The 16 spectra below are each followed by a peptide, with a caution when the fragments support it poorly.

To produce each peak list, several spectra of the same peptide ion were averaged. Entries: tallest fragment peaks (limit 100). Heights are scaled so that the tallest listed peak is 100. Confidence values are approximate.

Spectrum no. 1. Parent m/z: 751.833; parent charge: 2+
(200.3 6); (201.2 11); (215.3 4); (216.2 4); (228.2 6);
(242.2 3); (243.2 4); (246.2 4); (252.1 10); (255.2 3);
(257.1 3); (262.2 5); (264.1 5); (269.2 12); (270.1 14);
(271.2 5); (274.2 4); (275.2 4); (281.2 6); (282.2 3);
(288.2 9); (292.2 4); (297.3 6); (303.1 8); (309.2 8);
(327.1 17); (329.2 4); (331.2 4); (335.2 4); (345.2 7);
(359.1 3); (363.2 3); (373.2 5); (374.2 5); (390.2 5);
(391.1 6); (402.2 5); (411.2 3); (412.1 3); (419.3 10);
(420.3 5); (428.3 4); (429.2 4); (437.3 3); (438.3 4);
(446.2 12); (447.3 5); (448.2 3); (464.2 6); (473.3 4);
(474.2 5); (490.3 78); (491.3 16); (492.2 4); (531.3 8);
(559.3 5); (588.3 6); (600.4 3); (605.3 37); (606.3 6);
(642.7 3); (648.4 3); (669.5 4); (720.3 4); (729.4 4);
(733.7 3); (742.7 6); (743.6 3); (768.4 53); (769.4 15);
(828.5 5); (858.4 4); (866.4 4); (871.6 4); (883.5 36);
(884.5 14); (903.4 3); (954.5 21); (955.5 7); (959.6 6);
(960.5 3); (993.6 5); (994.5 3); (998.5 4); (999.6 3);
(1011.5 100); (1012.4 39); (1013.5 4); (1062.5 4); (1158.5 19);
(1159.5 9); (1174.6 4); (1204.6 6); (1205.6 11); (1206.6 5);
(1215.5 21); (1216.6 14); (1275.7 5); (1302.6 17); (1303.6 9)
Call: EASGFGADYN(deam)AMIR
Reliability: very strong, 99%
Fragment annotation: y3 419.3 | y4 490.3 | y5 605.3 | y6 768.4 | y7 883.5 | y8 954.5 | y9 1011.5 | y10 1158.5 | y12 1302.6 | b2 201.2 | b4 345.2 | y3-NH3 402.2 | y4-NH3 473.3 | y5-NH3 588.3 | y7-NH3 866.4 | b3-H2O 270.1 | b4-H2O 327.1 | b5-H2O 474.2 | b6-H2O 531.3 | a5 464.2 | b3 or y2 288.2 | b12 or y11 1215.5 | y4 M+1 491.3 | y5 M+1 606.3 | y6 M+1 769.4 | y7 M+1 884.5 | y8 M+1 955.5 | y9 M+1 1012.4 | y10 M+1 1159.5 | y12 M+1 1303.6

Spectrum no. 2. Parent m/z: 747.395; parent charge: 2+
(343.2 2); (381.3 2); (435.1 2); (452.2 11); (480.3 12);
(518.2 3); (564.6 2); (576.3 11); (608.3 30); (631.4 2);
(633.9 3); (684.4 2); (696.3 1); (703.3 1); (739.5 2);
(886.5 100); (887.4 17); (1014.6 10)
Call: LNDHKPASIGQASR
Reliability: strong, 90%
Fragment annotation: y5 518.2 | y6 631.4 | y9 886.5 | y10 1014.6 | y11^2 576.3 | y12^2 633.9 | b3 343.2 | b4 480.3 | b5 608.3 | a4 452.2 | y9 M+1 887.4

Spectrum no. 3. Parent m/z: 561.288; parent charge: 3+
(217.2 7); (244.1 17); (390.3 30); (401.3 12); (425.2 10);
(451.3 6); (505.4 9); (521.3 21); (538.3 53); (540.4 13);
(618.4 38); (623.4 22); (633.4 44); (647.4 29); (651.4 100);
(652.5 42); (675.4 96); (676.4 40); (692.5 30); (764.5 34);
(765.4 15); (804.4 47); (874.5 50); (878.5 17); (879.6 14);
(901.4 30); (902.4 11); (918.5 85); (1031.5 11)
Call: HLN(deam)ATIINEGDINTR
Reliability: very strong, 99%
Fragment annotation: y3 390.3 | y5 618.4 | y6 675.4 | y7 804.4 | y8 918.5 | y9 1031.5 | b5 538.3 | b6 651.4 | b7 764.5 | b8 878.5 | b5-NH3 521.3 | b6-H2O 633.4 | y11^2 or a6 623.4 | b6 M+1 652.5 | y6 M+1 676.4 | b7 M+1 765.4

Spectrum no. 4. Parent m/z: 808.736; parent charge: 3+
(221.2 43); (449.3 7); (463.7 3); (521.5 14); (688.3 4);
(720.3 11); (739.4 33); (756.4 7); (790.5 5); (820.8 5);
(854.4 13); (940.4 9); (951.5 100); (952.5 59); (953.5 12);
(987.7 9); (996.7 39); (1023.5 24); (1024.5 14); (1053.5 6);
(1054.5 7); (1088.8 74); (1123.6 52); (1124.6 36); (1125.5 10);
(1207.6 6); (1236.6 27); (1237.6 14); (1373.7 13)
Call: FTPSPVHDGLHLTAPDGSSAYVR
Reliability: strong, 90%
Fragment annotation: y7 739.4 | y8 854.4 | y9 951.5 | y11 1123.6 | y12 1236.6 | y13 1373.7 | y19^2 996.7 | y21^2 1088.8 | y16-H2O^2 820.8 | y19-H2O^2 987.7 | y21-H2O^3 720.3 | a2 221.2 | a10 1023.5 | y9 M+1 952.5 | y11 M+1 1124.6 | y12 M+1 1237.6

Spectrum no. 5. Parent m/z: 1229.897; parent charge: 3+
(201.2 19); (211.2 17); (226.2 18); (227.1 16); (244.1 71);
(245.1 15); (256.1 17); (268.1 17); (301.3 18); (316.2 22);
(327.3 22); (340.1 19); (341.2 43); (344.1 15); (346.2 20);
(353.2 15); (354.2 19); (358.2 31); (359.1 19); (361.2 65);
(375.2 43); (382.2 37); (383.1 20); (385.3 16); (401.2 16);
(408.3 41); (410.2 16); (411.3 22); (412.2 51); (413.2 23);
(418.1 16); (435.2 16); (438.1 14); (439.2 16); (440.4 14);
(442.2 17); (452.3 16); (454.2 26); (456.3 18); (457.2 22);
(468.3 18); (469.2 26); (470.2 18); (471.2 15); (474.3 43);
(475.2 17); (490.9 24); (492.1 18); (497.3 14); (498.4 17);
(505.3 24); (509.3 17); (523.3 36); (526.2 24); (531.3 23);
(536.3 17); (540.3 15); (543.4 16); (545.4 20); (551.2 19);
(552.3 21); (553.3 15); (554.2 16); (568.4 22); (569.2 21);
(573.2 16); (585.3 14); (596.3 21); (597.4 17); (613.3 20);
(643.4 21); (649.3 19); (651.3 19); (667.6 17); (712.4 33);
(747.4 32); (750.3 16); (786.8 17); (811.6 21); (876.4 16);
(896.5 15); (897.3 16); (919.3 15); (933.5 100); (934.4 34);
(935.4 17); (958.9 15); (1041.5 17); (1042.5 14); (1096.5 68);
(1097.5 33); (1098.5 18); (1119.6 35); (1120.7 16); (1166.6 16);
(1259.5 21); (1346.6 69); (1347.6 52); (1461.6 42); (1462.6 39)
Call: DQMVGPWQVPVAN(deam)C(cam)AVTTASLDSYYGEAMAIGER
Reliability: strong, 90%
Fragment annotation: y3 361.2 | y4 474.3 | y5 545.4 | y7 747.4 | y8 876.4 | y9 933.5 | y10 1096.5 | y11 1259.5 | y12 1346.6 | y13 1461.6 | b2 244.1 | b3 375.2 | b5 531.3 | b9 1041.5 | b13^2 712.4 | y4-H2O 456.3 | b3-NH3 358.2 | y4-NH3 or b4-NH3 457.2 | y4 M+1 475.2 | y9 M+1 934.4 | y10 M+1 1097.5 | y12 M+1 1347.6 | y13 M+1 1462.6

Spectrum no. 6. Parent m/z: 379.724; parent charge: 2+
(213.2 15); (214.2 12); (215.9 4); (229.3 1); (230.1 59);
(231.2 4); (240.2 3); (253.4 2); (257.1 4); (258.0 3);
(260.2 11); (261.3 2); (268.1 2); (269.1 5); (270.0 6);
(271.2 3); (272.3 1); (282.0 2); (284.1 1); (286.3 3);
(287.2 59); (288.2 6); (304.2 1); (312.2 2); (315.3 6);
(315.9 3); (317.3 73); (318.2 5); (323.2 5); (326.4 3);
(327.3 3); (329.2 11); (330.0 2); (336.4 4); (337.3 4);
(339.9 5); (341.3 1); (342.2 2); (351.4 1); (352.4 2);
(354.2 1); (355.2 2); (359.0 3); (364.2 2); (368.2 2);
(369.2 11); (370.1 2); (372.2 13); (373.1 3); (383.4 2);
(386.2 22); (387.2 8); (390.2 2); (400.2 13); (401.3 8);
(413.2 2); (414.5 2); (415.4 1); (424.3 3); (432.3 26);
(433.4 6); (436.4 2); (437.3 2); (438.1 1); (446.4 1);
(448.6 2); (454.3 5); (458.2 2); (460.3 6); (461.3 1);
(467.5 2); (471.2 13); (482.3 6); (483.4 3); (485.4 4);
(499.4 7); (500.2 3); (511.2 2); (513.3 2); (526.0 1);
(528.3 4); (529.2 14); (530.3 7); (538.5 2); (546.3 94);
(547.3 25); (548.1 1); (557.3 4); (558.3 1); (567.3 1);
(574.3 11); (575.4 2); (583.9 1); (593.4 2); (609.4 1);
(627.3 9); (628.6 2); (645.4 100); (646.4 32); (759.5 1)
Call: IVNDGIK
Reliability: very strong, 98%
Fragment annotation: y2 260.2 | y3 317.3 | y4 432.3 | y5 546.3 | y6 645.4 | b2 213.2 | y5-H2O 528.3 | y5-NH3 529.2 | y6-H2O 627.3 | b4-H2O 424.3 | b5-NH3 482.3 | y4 M+1 433.4 | b5-NH3 M+1 483.4 | y5 M+1 547.3 | y6 M+1 646.4

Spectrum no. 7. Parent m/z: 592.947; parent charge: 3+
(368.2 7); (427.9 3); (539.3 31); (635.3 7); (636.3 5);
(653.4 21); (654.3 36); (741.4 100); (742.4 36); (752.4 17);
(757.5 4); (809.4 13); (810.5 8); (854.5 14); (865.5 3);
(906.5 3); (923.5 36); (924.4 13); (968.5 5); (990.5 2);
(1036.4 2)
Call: ASHAQTGVGNISDSNYR
Reliability: strong, 90%
Fragment annotation: y4 539.3 | y5 654.3 | y6 741.4 | y7 854.5 | y7^2 427.9 | y8 968.5 | b7 653.4 | b8 752.4 | b9 809.4 | b10 923.5 | b11 1036.4 | b7-H2O 635.3 | b10-NH3 906.5 | y6 M+1 742.4 | b9 M+1 810.5 | b10 M+1 924.4

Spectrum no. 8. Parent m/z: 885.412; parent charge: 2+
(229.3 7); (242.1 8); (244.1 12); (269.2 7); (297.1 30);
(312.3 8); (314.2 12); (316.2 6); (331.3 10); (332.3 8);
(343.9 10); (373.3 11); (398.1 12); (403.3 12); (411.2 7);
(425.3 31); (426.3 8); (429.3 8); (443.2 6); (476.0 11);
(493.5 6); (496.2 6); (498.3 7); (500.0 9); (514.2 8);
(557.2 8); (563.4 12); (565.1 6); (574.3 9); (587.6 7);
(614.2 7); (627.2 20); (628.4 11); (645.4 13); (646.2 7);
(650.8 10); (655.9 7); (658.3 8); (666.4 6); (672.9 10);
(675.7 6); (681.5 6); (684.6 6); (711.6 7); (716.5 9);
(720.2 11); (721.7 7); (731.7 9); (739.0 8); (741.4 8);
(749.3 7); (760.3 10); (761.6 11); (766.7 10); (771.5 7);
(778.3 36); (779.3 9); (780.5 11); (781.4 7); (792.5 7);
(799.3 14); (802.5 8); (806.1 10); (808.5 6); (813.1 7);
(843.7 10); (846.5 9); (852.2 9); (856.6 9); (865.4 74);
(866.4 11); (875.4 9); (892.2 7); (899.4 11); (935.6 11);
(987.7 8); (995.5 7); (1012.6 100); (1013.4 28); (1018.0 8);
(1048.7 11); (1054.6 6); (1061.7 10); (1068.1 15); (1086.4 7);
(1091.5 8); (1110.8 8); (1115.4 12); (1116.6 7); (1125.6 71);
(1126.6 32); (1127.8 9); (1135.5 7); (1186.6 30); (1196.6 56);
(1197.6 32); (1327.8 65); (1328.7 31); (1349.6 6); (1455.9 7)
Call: ENAQMALFSPYDVER
Reliability: very strong, 99%
Fragment annotation: y3 403.3 | y5 681.5 | y6 778.3 | y7 865.4 | y8 1012.6 | y9 1125.6 | y9^2 563.4 | y10 1196.6 | y11 1327.8 | b2 244.1 | b4 443.2 | b5 574.3 | b6 645.4 | y8-NH3 995.5 | b3-H2O 297.1 | b4-H2O 425.3 | b5-NH3 557.2 | b6-H2O 627.2 | b7-NH3 741.4 | b12-H2O 1349.6 | b6-H2O M+1 628.4 | y6 M+1 779.3 | y7 M+1 866.4 | y8 M+1 1013.4 | y9 M+1 1126.6 | y10 M+1 1197.6 | y11 M+1 1328.7

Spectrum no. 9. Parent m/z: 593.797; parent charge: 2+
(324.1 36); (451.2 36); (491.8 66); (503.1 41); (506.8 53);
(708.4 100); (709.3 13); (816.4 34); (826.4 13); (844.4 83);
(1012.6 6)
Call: FGHHGGNHPVK
Reliability: strong, 90%
Fragment annotation: y7 708.4 | y9^2 491.8 | b8 844.4 | b3-H2O 324.1 | b8-H2O 826.4 | a4 451.2 | a10 1012.6 | y7 M+1 709.3

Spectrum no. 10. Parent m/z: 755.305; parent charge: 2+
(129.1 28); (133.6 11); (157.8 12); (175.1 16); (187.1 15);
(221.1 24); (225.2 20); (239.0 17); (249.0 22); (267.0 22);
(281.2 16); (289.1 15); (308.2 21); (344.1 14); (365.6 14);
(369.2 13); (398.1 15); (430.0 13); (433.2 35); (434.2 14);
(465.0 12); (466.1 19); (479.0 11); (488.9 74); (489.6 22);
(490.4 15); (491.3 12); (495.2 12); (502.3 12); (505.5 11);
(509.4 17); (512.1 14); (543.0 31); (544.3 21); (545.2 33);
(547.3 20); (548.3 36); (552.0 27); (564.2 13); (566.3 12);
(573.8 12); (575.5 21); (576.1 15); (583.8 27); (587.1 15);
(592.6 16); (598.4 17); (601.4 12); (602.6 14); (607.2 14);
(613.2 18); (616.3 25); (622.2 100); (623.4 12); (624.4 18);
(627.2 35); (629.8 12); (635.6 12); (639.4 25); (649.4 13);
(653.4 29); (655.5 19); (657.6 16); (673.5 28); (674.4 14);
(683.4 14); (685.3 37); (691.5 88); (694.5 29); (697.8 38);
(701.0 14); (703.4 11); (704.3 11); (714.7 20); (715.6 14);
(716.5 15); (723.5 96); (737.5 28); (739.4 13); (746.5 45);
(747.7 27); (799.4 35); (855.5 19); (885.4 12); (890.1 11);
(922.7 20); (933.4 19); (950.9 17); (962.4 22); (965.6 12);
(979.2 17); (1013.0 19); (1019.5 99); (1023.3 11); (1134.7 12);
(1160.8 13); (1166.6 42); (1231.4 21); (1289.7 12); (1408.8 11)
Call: DVEM(ox)GYNHDSNGR
Reliability: very strong, 99%
Fragment annotation: y1 175.1 | y4 433.2 | y5 548.3 | y6 685.3 | y7 799.4 | y9 1019.5 | y10 1166.6 | y10^2 583.8 | y12^2 697.8 | b3 344.1 | a2 187.1 | y8 or b8 962.4 | parent-H2O^2 746.5 | y4 M+1 434.2

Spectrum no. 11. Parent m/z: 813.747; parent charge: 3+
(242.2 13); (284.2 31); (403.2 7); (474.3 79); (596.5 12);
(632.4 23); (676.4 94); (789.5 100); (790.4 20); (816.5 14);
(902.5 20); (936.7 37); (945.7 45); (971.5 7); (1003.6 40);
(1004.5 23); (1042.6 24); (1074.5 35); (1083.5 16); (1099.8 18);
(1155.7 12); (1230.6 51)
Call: ANYSNPPAHGASVVATILSN(deam)DALR
Reliability: strong, 90%
Fragment annotation: y4 474.3 | y6 676.4 | y7 789.5 | y8 902.5 | y9 1003.6 | y10 1074.5 | y19^2 945.7 | y11-H2O 1155.7 | y19-H2O^2 936.7 | y7 M+1 790.4 | y9 M+1 1004.5

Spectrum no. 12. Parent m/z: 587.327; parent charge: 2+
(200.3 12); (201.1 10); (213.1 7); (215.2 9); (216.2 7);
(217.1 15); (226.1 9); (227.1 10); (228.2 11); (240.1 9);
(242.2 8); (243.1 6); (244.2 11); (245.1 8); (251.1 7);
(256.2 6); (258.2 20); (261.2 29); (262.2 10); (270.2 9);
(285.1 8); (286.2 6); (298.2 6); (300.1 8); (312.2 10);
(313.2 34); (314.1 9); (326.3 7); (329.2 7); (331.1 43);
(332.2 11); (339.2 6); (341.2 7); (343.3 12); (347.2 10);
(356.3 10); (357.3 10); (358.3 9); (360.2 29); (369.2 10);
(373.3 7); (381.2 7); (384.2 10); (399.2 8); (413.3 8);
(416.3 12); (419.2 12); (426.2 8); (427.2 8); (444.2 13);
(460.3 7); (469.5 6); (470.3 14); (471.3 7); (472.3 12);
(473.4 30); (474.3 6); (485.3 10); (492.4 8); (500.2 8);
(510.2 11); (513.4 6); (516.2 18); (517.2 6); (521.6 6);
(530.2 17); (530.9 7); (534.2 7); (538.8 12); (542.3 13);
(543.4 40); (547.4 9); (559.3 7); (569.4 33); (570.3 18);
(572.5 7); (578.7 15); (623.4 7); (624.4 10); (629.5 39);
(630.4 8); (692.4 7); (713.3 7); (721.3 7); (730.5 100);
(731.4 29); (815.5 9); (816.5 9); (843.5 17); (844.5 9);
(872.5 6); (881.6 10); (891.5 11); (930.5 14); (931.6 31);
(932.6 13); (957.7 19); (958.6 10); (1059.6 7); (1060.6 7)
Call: NTN(deam)ITGVIVNK
Reliability: moderate, 70%
Alternatives: N(deam)TNITGVIVNK - very weak, 30%
The fragments leave the site open.
Fragment annotation (top candidate): y2 261.2 | y3 360.2 | y4 473.4 | y5 572.5 | y6 629.5 | y7 730.5 | y8 843.5 | y9 958.6 | y10 1059.6 | b3 331.1 | b4 444.2 | b3-H2O 313.2 | b4-H2O 426.2 | a4 416.3 | parent-H2O^2 578.7 | y4 M+1 474.3 | y6 M+1 630.4 | y7 M+1 731.4 | y8 M+1 844.5

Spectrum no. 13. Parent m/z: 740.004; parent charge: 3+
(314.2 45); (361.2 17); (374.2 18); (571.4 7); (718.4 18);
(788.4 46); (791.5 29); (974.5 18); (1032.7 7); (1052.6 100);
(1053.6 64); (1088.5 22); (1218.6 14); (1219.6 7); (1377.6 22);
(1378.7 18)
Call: GSQTLPAWC(cam)ENWAQEVDAR
Reliability: strong, 90%
Fragment annotation: y3 361.2 | y7 788.4 | y8 974.5 | y9 1088.5 | y11 1377.6 | b4 374.2 | y5-H2O 571.4 | y11 M+1 1378.7

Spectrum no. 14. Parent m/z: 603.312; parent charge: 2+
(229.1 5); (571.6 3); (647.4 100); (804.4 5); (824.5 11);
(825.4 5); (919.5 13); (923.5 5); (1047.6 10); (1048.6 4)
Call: ASEN(deam)GVPVYLR
Reliability: weak, 60%
Fragment annotation: y5 647.4 | y9 1047.6 | y9 M+1 1048.6

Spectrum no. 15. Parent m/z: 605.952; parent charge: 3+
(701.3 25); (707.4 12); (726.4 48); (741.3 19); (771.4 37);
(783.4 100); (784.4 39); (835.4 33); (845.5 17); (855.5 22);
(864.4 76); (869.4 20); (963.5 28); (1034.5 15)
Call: GGTAHFEYVAGGASNGLAH
Reliability: weak, 60%
Fragment annotation: y8 726.4 | y9 783.4 | b8-H2O 845.5 | b15-H2O^2 701.3 | y9 M+1 784.4

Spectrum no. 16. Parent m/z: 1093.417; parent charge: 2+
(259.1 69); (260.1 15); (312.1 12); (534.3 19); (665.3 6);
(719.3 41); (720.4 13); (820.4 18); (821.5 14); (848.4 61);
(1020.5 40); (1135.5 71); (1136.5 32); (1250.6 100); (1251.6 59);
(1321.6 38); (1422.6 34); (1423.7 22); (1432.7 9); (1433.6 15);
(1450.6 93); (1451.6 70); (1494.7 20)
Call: RDDFANETADDAEAGDSEEE
Reliability: strong, 90%
Fragment annotation: y6 665.3 | b4 534.3 | b6 719.3 | b7 848.4 | b9 1020.5 | b10 1135.5 | b11 1250.6 | b12 1321.6 | b13 1450.6 | y2-H2O 259.1 | b13-H2O 1432.7 | b13-NH3 1433.6 | a7 820.4 | b6 M+1 720.4 | b10 M+1 1136.5 | b11 M+1 1251.6 | b13 M+1 1451.6

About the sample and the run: The material is from Escherichia coli. MS2 fragmentation method: HCD. The fragment scans are low resolution (about ±0.5 m/z).